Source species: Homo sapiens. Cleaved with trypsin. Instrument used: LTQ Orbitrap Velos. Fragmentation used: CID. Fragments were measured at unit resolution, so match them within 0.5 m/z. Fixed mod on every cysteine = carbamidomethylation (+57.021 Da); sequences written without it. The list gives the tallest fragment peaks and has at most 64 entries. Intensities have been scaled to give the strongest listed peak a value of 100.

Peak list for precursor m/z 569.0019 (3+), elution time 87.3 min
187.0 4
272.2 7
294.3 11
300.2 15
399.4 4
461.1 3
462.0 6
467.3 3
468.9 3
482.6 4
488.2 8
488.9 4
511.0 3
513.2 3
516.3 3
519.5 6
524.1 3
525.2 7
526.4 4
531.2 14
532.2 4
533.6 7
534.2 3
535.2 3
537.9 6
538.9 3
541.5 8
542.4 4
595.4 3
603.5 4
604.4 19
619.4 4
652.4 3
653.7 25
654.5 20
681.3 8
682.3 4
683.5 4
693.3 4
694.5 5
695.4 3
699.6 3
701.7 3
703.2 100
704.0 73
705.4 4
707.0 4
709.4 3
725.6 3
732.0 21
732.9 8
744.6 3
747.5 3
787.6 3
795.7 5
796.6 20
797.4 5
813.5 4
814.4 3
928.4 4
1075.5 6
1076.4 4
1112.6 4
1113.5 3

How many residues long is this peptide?
It contains 13 residues.

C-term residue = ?
R (arginine).

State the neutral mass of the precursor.
The m/z less the proton mass (1.00728), all multiplied by 3, is 1703.984 Da.

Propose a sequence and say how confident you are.
LWVVK(+4)FDK(+4)EEEIR(+6)
P(correct): 99%

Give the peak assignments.
294.3	y(2)
300.2	b(2)
604.4	y(9)^2
653.7	y(10)^2
681.3	y(5)
682.3	y(5) M+1
703.2	y(11)^2
796.6	y(12)^2
813.5	y(6)
928.4	y(7)
1075.5	y(8)
1076.4	y(8) M+1